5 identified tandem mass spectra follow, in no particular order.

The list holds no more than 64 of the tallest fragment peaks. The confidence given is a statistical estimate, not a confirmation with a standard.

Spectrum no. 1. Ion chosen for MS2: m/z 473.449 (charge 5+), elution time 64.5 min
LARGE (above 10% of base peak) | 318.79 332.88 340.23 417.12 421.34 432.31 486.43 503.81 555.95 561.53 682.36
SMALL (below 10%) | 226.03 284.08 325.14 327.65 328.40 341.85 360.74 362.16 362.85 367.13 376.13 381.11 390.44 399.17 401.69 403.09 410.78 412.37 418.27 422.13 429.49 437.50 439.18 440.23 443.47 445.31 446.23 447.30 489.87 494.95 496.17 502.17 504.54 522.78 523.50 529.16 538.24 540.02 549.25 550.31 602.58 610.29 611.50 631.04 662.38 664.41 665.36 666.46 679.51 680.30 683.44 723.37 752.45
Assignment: ERLPWPQVPGVM[Oxidation]HPLNPSHR (good, 90%)
Share of listed intensity explained: 48% | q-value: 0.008 | Measured neutral mass: 2362.209 Da | Termini: one end was not made by the enzyme
Identified fragments:
| m/z | ion |
|---|---|
| 561.53 | y15+++ |
| 421.34 | y11+++ |
| 503.81 | b8++ |
| 682.36 | b5 |
| 486.43 | y13+++ |
| 410.78 | y7++ |
| 341.85 | b5++ |
| 610.29 | y5 |
| 683.44 | b5 iso1 |
| 723.37 | y6 |

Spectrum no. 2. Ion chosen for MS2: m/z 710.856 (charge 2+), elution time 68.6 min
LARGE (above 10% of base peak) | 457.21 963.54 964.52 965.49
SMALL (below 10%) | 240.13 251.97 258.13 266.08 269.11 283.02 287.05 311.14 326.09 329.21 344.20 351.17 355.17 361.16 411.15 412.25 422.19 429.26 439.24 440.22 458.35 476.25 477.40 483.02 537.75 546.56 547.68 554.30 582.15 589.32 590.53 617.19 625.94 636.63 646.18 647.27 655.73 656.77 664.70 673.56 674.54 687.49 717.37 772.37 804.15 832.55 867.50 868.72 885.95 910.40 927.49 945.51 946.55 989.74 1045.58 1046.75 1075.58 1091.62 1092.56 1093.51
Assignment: GLSAQPYN[Deamidated]LDSVR (firm, 99%)
Share of listed intensity explained: 68% | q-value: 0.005 | Measured neutral mass: 1419.697 Da
Identified fragments:
| m/z | ion |
|---|---|
| 964.52 | y8 |
| 965.49 | y8 iso1 |
| 457.21 | b5 |
| 439.24 | b5-H2O |
| 311.14 | b4-H2O |
| 589.32 | y5 |
| 1092.56 | y9 |
| 476.25 | y4 |
| 361.16 | y3 |
| 429.26 | a5 |
| 625.94 | y11++ |
| 329.21 | b4 |
| 240.13 | b3-H2O |
| 867.50 | y7 |
| 258.13 | b3 |
| 1093.51 | y9 iso1 |
| 946.55 | y8-H2O |
| 458.35 | b5 iso1 |
| 1075.58 | y9-NH3 |
| 477.40 | y4 iso1 |

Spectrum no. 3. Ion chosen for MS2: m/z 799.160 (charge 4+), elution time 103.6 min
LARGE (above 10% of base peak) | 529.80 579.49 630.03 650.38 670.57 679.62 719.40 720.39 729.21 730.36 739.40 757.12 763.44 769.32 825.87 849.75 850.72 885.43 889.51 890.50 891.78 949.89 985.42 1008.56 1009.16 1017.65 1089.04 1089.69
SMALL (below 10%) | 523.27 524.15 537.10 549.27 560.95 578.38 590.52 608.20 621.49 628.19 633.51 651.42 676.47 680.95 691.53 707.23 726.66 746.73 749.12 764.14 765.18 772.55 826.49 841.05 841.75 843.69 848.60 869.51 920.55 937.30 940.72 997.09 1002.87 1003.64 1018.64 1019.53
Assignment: AVAGSHPVAVQC[Trioxidation]QEAQLVVTVHRDLFGTGR (good, 85%)
Share of listed intensity explained: 61% | Measured neutral mass: 3192.611 Da
Identified fragments:
| m/z | ion |
|---|---|
| 679.62 | y12++ |
| 885.43 | y16++ |
| 729.21 | y13++ |
| 630.03 | y11++ |
| 849.75 | y15++ |
| 719.40 | b8 |
| 949.89 | y17++ |
| 889.51 | b10 |
| 720.39 | b8 iso1 |
| 579.49 | y10++ |
| 529.80 | y9++ |
| 1017.65 | b11 |
| 769.32 | y20+++ |
| 825.87 | y22+++ |
| 1089.04 | y19++ |
| 890.50 | b10 iso1 |
| 650.38 | y6 |
| 523.27 | b6 |
| 590.52 | y16+++ |
| 537.10 | y5 |
| 869.51 | b17++ |
| 1018.64 | b11 iso1 |
| 651.42 | y6 iso1 |

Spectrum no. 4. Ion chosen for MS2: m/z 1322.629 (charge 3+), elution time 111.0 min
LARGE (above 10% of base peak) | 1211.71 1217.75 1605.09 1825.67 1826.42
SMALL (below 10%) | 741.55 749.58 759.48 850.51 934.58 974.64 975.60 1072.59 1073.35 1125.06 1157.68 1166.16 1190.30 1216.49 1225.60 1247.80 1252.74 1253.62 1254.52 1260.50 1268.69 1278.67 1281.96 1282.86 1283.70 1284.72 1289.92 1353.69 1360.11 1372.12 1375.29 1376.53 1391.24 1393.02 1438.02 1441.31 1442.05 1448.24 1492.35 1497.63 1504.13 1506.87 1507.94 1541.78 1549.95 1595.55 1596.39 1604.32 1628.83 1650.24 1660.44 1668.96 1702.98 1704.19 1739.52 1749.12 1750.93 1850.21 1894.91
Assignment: STQPGC[Carbamidomethyl]QPTQTTDAFVLFHFPVTQC[Carbamidomethyl]GTTVQVIEDR (good, 90%)
Share of listed intensity explained: 14% | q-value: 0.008 | Measured neutral mass: 3964.865 Da | Termini: one end was not made by the enzyme
Identified fragments:
| m/z | ion |
|---|---|
| 1211.71 | y32-H2O+++ or y32-NH3+++ |
| 1825.67 | y32++ |
| 1604.32 | b29++ or y28++ |
| 1702.98 | y15 |
| 1850.21 | y16 |
| 1506.87 | y13 |
| 1441.31 | y25++ |
| 1507.94 | y13 iso1 |

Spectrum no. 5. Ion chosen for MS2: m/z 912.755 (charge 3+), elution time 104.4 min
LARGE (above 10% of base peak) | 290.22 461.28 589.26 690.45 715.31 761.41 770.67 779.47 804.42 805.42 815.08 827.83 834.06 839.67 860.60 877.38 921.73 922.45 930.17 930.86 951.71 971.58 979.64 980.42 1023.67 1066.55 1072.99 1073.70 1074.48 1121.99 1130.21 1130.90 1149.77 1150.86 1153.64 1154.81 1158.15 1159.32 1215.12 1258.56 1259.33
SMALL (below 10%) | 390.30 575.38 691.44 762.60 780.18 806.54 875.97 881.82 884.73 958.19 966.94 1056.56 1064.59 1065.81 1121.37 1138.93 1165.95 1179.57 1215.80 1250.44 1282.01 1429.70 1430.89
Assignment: GYSLGNWVC[Carbamidomethyl]AAKFESN[Deamidated]FNTQATNR (good, 95%)
Share of listed intensity explained: 48% | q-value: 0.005 | Measured neutral mass: 2735.243 Da
Identified fragments:
| m/z | ion |
|---|---|
| 980.42 | y17++ |
| 930.86 | y16++ |
| 779.47 | y13++ |
| 804.42 | y7 |
| 690.45 | y6 |
| 1072.99 | y18++ |
| 1153.64 | y10 |
| 1149.77 | y20-H2O++ |
| 815.08 | y14++ |
| 761.41 | b7-NH3 |
| 461.28 | y4 |
| 1154.81 | y10 iso1 |
| 715.31 | y12++ |
| 1215.12 | y21++ |
| 1258.56 | y22++ |
| 589.26 | y5 |
| 290.22 | b3-H2O |
| 1066.55 | y9 |
| 877.38 | b8 |
| 839.67 | y22+++ |
| 958.19 | b17-H2O++ |
| 1430.89 | y12 iso1 |
| 966.94 | b17++ |
| 1429.70 | y12 |
| 1138.93 | b20++ |
| 390.30 | y3 |
| 575.38 | b6-NH3 |
| 762.60 | b7-NH3 iso1 |
| 1179.57 | b11 |
| 691.44 | y6 iso1 |
| 1282.01 | b23++ |

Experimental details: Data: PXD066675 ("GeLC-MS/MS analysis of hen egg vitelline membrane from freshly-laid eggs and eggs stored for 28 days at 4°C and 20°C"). Species: Gallus gallus. The digestion used trypsin. Run on LTQ Orbitrap Velos. Low-resolution MS/MS; allow 0.5 m/z on fragment masses.